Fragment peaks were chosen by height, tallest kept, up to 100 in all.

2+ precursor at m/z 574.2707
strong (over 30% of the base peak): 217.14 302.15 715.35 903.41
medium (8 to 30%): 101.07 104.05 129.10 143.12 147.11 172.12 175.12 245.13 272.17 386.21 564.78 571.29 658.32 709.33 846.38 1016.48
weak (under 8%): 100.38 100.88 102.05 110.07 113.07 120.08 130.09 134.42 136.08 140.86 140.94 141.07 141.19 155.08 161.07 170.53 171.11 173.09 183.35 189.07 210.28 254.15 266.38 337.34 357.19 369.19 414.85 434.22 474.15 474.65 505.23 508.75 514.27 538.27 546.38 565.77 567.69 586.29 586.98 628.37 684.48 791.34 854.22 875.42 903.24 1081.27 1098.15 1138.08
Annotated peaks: 101.07 -> immonium Q, 104.05 -> immonium M, 143.12 -> internal LG-CO, 161.07 -> internal GM-CO, 171.11 -> internal LG, 175.12 -> y1+, 189.07 -> internal GM, 217.14 -> a2+, 245.13 -> b2+, 302.15 -> b3+, 369.19 -> y3-NH3+, 386.21 -> y3+, 508.75 -> y10++, 514.27 -> y4+, 571.29 -> y5+, 658.32 -> y6+, 715.35 -> y7+, 903.41 -> y9+, 1016.48 -> y10+
Proposed sequence: MLGMGSGQPNR
Posterior probability: 99%
Mods: none; Calculated monoisotopic mass: 1146.5274 Da; Explained intensity: 60%; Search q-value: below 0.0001; Residues the ladder does not order: P9-N10

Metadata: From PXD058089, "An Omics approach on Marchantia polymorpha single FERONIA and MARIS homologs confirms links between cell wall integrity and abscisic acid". The origin of the sample is Marchantia polymorpha. Sample details: run type: fraction series; material: thallus with rhizoids; pooled conditions: Tak-1, Tak-2, Mpfer-1, Mpmri-1; extract: strong cation exchange fractionation; fraction: SCX fraction 8. Proteins were subjected to digestion with trypsin. Instrument: Q Exactive Plus (fragmentation by HCD).